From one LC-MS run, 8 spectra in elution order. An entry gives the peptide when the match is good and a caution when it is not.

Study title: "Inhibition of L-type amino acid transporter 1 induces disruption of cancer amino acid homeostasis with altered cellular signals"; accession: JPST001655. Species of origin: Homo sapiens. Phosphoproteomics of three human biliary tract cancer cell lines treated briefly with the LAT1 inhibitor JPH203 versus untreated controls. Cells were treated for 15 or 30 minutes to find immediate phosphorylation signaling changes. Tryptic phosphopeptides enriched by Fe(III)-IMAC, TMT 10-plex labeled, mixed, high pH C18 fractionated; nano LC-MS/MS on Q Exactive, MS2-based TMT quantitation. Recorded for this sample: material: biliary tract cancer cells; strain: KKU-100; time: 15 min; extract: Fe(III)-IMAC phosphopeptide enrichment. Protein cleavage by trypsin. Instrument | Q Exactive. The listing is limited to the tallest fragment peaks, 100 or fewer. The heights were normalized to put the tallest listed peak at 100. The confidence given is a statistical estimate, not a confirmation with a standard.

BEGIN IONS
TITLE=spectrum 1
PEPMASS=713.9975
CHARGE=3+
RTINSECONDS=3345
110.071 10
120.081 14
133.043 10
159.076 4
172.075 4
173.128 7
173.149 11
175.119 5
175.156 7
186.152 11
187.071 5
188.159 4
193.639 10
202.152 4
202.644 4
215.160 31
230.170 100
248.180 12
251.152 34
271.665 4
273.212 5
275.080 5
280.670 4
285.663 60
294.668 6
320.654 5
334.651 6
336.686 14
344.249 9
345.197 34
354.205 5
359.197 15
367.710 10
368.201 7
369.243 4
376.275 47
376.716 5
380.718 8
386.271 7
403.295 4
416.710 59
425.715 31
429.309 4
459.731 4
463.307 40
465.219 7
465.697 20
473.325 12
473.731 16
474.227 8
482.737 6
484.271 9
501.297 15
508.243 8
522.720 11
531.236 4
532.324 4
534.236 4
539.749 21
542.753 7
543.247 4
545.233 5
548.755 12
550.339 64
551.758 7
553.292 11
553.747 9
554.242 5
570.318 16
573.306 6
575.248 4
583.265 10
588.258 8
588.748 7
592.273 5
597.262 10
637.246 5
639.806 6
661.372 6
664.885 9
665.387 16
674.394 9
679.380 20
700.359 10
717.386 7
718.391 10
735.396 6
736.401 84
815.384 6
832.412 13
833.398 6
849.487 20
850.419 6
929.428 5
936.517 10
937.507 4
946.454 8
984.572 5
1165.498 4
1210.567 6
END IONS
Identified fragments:
imm(F) 120.081
imm(C(cam)) 133.043
GE-CO internal 159.076
GE internal 187.071
b(1)^2 193.639
whole tag 230.170
b(2)^2 251.152
NC(cam) internal 275.080
b(3)-H3PO4^2 285.663
b(3)^2 334.651
b(4)-H3PO4^2 359.197
y(1) 376.275
b(1) 386.271
b(5)-H3PO4^2 416.710
y(2) 463.307
b(5)^2 465.697
b(6)-H3PO4^2 473.731
b(2)-NH3 484.271
b(2) 501.297
b(6)^2 522.720
y(3)-H2O 532.324
y(3) 550.339
b(7)-H3PO4^2 553.747
b(3)-H3PO4 570.318
b(8)-H3PO4^2 597.262
b(8)-H2O^2 637.246
y(4)-H2O 661.372
y(4) 679.380
b(4)-H3PO4 717.386
y(5)-H2O 718.391
y(5) 736.401
b(5)-H3PO4 832.412
y(6) 849.487
y(7) 936.517
b(6)-H3PO4 946.454
Best match: (tmt)-RDS(ph)FDNC(cam)SLGESSK(tmt), confident
Cleavages seen: 12 of 13
Residues whose order the peaks leave open: F4-D5

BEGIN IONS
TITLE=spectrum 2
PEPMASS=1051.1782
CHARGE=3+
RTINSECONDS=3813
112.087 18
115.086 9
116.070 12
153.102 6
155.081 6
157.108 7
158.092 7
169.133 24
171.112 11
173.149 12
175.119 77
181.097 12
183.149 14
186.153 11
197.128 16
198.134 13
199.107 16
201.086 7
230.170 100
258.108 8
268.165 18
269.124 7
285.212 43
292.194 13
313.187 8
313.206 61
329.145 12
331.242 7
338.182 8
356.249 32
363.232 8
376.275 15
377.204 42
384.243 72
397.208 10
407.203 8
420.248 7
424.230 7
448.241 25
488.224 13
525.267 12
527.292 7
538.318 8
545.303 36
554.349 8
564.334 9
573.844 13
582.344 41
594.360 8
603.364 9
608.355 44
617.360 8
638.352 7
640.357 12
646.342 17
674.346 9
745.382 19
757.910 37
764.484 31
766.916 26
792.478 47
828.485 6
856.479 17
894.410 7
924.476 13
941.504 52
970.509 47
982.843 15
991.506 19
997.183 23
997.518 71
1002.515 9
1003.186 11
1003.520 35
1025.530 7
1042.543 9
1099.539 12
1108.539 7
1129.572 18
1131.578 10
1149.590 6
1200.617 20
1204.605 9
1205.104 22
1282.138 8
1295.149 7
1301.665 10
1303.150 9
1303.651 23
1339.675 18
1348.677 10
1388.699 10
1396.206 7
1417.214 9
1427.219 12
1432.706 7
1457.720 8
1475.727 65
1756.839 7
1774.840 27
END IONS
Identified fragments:
imm(R-NH3) 112.087
y(1)-H2O 157.108
y(1)-NH3 158.092
y(1) 175.119
whole tag 230.170
PVA internal 268.165
AEQ internal 329.145
b(1) 377.204
b(2)-CH4SO 384.243
PVAE internal 397.208
a(2) 420.248
b(2) 448.241
PVAEQ internal 525.267
y(4)-H2O 527.292
b(4)-CH4SO 582.344
PVAEQI internal 638.352
b(10)-H3PO4^2 640.357
b(4) 646.342
y(5) 674.346
y(6) 745.382
b(6)-CH4SO 792.478
a(6) 828.485
b(6) 856.479
y(8)-NH3 924.476
y(8) 941.504
y(9)-NH3 1025.530
y(9) 1042.543
y(21)-H3PO4^2 1099.539
y(10) 1129.572
y(11) 1200.617
y(23)-H3PO4^2 1204.605
y(23)-H3PO4^2 M+1 1205.104
y(12) 1301.665
y(25)-H3PO4^2 1303.651
y(13) 1388.699
y(14) 1475.727
y(17)-H2O 1756.839
y(17) 1774.840
Best match: (tmt)-M(ox)APTPIPTRS(ph)PSDSSTASTPVAEQIER, fairly confident or (tmt)-M(ox)APTPIPT(ph)RSPSDSSTASTPVAEQIER, doubtful
Same sequence; the site is what is uncertain.
Cleavages seen: 15 of 26
Residues whose order the peaks leave open: P3-T4, P5-I6, P7-S10, P11-D13, P20-V21, E23-E26

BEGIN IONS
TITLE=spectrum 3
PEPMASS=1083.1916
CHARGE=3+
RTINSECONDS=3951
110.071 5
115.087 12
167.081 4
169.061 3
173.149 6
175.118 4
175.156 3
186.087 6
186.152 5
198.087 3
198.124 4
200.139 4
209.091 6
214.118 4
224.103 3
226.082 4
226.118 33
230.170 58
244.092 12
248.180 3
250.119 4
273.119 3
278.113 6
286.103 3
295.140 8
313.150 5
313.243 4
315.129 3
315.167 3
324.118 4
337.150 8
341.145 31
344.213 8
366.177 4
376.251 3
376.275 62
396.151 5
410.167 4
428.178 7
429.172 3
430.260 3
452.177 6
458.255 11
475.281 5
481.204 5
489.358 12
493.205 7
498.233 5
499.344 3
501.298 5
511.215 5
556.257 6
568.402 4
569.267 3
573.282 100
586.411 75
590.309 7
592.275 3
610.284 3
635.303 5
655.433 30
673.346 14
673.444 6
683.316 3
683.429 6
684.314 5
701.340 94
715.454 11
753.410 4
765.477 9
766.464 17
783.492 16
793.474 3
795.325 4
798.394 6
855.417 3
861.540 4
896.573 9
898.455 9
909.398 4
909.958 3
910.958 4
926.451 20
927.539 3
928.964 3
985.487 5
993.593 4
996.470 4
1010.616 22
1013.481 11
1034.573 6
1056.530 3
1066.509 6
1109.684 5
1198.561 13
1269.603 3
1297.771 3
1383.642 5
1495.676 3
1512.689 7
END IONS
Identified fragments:
AN internal 186.087
QP-CO internal 198.124
VN internal 214.118
QP internal 226.118
whole tag 230.170
DQ internal 244.092
SAN internal 273.119
PQS-H2O internal 295.140
PQS internal 313.150
ANE internal 315.129
TVN internal 315.167
DQP internal 341.145
b(1) 344.213
y(1) 376.275
PQDS internal 428.178
NANE internal 429.172
a(2) 430.260
b(2) 458.255
y(2) 489.358
PQSAN internal 498.233
b(3)-NH3 556.257
y(3)-H2O 568.402
PQSANA internal 569.267
b(3) 573.282
y(3) 586.411
y(4)-H3PO4 655.433
a(4) 673.346
b(4)-NH3 684.314
b(4) 701.340
y(4) 753.410
y(5)-H3PO4 783.492
b(5) 798.394
y(6)-H3PO4 896.573
a(6) 898.455
b(6) 926.451
a(7) 985.487
y(7)-H3PO4 1010.616
b(7) 1013.481
b(8)-H2O 1066.509
y(8)-H3PO4 1109.684
b(9) 1198.561
b(10) 1269.603
y(10)-H3PO4 1297.771
b(11) 1383.642
b(12) 1512.689
Best match: (tmt)-NNDQPQSANANEPQDSTVNLQS(ph)PLK(tmt), confident
Cleavages seen: 15 of 24
Residues whose order the peaks leave open: A8-N9, P13-Q21

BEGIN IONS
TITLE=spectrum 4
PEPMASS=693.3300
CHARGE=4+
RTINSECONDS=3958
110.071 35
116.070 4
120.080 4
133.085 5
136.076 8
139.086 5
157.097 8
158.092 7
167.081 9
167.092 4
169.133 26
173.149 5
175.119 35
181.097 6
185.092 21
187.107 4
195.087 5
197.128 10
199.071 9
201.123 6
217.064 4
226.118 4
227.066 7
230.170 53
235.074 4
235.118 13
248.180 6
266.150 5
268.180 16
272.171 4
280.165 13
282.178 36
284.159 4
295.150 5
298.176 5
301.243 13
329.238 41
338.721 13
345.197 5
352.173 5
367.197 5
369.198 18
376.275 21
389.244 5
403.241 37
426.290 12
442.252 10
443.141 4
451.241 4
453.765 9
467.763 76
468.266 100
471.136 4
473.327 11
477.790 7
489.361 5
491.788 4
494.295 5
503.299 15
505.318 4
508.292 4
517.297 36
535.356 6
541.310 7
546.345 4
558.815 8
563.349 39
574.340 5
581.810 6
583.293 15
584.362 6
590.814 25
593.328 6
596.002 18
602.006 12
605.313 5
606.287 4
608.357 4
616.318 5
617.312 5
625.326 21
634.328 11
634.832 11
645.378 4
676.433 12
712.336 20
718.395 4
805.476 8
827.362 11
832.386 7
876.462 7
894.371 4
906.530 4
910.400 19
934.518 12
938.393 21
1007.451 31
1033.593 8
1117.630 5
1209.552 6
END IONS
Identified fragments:
imm(H) 110.071
VG internal 157.097
y(1)-NH3 158.092
SP-H2O internal 167.081
GH-CO internal 167.092
PV-CO internal 169.133
y(1) 175.119
SP internal 185.092
GH internal 195.087
PV internal 197.128
VT internal 201.123
M(ox)S-H2O internal 217.064
whole tag 230.170
M(ox)S internal 235.074
PH internal 235.118
SPV-H2O internal 266.150
PVT-H2O internal 280.165
b(3)^2 282.178
SPV internal 284.159
y(2)-NH3 295.150
PVT internal 298.176
a(1) 301.243
b(1) 329.238
b(4)^2 338.721
y(3)-NH3 352.173
y(3) 369.198
b(5)^2 403.241
b(2) 426.290
y(4)-NH3 451.241
b(6)^2 467.763
y(4) 468.266
b(7)-H2O^2 508.292
b(7)^2 517.297
a(3) 535.356
b(3) 563.349
b(8)-H2O^2 581.810
y(5) 583.293
b(8)^2 590.814
PHLEE internal 606.287
b(9)-H2O^2 625.326
b(9)^2 634.328
b(9)^2 M+1 634.832
b(4) 676.433
y(6) 712.336
b(5) 805.476
y(7) 827.362
y(8)-H3PO4 910.400
b(6) 934.518
y(9)-H3PO4 1007.451
b(7) 1033.593
y(11)-H3PO4 1209.552
Best match: (tmt)-VPHLEEVM(ox)SPVTTPT(ph)DEDVGHR, fairly confident
Cleavages seen: 15 of 21
Residues whose order the peaks leave open: P10-T15, G20-H21

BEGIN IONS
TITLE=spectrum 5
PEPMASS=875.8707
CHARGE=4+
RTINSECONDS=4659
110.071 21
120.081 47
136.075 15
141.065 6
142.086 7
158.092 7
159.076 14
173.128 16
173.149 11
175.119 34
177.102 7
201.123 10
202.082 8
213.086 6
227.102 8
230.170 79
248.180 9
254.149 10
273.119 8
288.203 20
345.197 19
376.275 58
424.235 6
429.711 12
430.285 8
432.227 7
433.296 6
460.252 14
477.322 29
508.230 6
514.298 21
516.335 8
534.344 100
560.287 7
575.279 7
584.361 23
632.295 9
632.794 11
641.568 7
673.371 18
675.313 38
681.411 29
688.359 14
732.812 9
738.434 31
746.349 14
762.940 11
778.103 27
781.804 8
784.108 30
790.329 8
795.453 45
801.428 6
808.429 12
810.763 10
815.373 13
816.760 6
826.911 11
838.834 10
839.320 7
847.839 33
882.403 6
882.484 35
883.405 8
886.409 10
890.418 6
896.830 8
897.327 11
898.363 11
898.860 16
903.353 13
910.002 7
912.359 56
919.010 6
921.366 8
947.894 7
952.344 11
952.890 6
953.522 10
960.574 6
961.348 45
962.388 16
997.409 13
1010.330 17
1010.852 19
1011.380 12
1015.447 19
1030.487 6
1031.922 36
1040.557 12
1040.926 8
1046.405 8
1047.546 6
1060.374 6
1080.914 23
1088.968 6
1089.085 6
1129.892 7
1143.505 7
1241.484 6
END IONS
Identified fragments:
imm(H) 110.071
imm(F) 120.081
AS-H2O internal 141.065
AS internal 159.076
SL-CO internal 173.128
SL internal 201.123
SGG internal 202.082
whole tag 230.170
ASGG internal 273.119
b(1) 345.197
y(1) 376.275
b(2) 432.227
y(2) 477.322
y(3)-H2O 516.335
y(3) 534.344
b(3) 560.287
b(4) 675.313
y(4) 681.411
y(5) 738.434
b(5) 746.349
b(12)-H3PO4^2 781.804
y(6) 795.453
b(6)-H3PO4 815.373
b(13)-H3PO4^2 839.320
y(7) 882.484
b(7)-H3PO4 886.409
b(14)-H3PO4^2 896.830
b(14)-H3PO4^2 M+1 897.327
y(8) 953.522
b(15)-H3PO4^2 961.348
b(15)^2 1010.330
b(8)-H3PO4 1015.447
y(9) 1040.557
b(17)-H3PO4^2 1046.405
b(18)-H2O^2 1129.892
b(9)-H3PO4 1143.505
b(9) 1241.484
Best match: (tmt)-DSQDAS(ph)AEQS(ph)DHDDEVASLASASGGFGTK(tmt), fairly confident
Cleavages seen: 16 of 28
Residues whose order the peaks leave open: S6-Q9, S10-E15, V16-A20

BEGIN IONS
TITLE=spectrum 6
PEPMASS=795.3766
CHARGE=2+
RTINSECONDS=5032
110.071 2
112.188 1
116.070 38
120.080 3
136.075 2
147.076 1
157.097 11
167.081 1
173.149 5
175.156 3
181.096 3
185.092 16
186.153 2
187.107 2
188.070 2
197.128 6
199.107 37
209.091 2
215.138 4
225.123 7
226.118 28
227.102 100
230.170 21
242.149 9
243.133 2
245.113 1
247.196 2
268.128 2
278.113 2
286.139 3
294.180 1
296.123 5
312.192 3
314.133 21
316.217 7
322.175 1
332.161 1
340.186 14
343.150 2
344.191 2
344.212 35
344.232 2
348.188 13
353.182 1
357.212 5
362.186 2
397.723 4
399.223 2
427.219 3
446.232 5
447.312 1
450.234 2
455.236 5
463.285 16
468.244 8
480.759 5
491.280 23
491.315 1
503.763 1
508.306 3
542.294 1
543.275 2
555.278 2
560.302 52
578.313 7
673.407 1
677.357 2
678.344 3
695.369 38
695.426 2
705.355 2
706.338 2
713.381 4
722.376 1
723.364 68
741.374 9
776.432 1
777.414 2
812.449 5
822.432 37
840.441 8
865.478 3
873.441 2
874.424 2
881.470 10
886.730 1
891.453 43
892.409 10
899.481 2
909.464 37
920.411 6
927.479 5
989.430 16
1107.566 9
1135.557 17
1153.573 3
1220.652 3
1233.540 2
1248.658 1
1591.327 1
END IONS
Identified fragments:
y(1) 116.070
imm(F) 120.080
imm(Y) 136.075
SP-CO internal 157.097
SP-H2O internal 167.081
SP internal 185.092
VS internal 187.107
EL-CO internal 215.138
EL-H2O internal 225.123
y(2)-H2O 226.118
y(2)-NH3 227.102
whole tag 230.170
LQ internal 242.149
EL internal 243.133
SPE-H2O internal 296.123
SPE internal 314.133
a(1) 316.217
y(3)-NH3 340.186
b(1) 344.212
y(3) 357.212
SPEL internal 427.219
a(2) 463.285
y(4)-H2O 468.244
b(2) 491.280
b(3)-H3PO4 560.302
b(4)-H3PO4 723.364
b(5)-H3PO4 822.432
a(5) 892.409
b(6)-H3PO4 909.464
b(5) 920.411
b(6)-H2O 989.430
b(8)-H3PO4 1135.557
b(8) 1233.540
Best match: (tmt)-NFS(ph)YVSPELQP, leaning or (tmt)-NFSYVS(ph)PELQP, doubtful
Same sequence; the site is what is uncertain.

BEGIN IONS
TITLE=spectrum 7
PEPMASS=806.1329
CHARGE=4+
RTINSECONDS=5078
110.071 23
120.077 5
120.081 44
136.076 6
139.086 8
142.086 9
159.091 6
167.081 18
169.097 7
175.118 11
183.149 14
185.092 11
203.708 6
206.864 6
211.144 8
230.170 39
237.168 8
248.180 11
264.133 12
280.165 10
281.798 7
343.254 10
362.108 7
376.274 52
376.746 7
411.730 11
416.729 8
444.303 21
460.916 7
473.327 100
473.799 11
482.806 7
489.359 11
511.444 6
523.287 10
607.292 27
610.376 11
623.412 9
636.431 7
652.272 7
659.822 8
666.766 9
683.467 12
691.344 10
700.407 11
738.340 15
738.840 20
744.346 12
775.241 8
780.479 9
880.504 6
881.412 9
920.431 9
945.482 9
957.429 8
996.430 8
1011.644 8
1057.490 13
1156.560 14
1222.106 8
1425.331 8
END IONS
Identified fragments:
imm(H) 110.071
imm(F) 120.081
PA internal 169.097
PL-CO internal 183.149
PL internal 211.144
whole tag 230.170
y(2)^2 237.168
PPS(ph) internal 362.108
y(1) 376.274
y(5)-H3PO4^2 376.746
y(5)-H2O^2 416.729
y(2) 473.327
y(7)-H3PO4^2 473.799
b(3) 607.292
y(4) 683.467
b(11)-H3PO4^2 738.340
b(11)-H3PO4^2 M+1 738.840
b(4) 744.346
b(5) 881.412
b(6) 996.430
Best match: (tmt)-DFDHHDS(ph)PALEVFTEQPPS(ph)PLPK(tmt), fairly confident or (tmt)-DFDHHDS(ph)PALEVFT(ph)EQPPSPLPK(tmt), doubtful
Same sequence; the site is what is uncertain.
Cleavages seen: 7 of 22
Residues whose order the peaks leave open: D1-D3, S7-S19, P20-L21

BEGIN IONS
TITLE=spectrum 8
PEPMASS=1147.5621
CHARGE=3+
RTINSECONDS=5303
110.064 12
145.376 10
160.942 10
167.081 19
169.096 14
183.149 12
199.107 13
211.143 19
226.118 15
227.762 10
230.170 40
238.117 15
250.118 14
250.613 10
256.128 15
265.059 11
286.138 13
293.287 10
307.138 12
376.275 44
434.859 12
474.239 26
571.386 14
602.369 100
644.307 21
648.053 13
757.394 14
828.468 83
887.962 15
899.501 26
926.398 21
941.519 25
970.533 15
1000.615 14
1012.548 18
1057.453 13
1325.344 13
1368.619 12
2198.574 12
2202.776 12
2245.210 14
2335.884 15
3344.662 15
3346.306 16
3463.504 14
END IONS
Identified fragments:
PA internal 169.096
PL-CO internal 183.149
TP internal 199.107
PL internal 211.143
whole tag 230.170
PAS-H2O internal 238.117
PAS internal 256.128
S(ph)P internal 265.059
y(1) 376.275
b(2) 474.239
y(3) 602.369
b(4)-H3PO4 644.307
b(5)-H3PO4 757.394
y(5) 828.468
y(6) 899.501
b(6) 926.398
b(7)-H3PO4 941.519
y(7) 970.533
b(8)-H3PO4 1012.548
Best match: (tmt)-EDST(ph)LALAVGSES(ph)PLATPASPSAAPEPEK(tmt), doubtful or (tmt)-EDST(ph)LALAVGSESPLATPAS(ph)PSAAPEPEK(tmt), doubtful or (tmt)-EDST(ph)LALAVGSESPLAT(ph)PASPSAAPEPEK(tmt), doubtful or (tmt)-EDS(ph)TLALAVGSES(ph)PLATPASPSAAPEPEK(tmt), doubtful
Same sequence; the site is what is uncertain.